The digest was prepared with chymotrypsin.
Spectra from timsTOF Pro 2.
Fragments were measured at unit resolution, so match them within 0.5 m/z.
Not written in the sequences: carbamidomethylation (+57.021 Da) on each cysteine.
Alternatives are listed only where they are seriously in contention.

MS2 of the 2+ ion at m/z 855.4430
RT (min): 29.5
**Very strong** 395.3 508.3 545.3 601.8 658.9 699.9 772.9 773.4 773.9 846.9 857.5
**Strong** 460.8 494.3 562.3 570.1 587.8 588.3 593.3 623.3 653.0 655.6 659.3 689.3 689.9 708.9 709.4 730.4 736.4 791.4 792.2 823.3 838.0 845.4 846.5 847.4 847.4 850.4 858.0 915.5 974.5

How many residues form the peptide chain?
Length: 14 residues.

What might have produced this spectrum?
HLENELTHDIITKF
Estimated confidence: high

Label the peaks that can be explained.
y(3) (395.3), y(4) (508.3), b(6) or y(6) (736.4), b(5) (623.3), y(12)^2 (730.4), b(8) or y(8) (974.5), b(4) (494.3)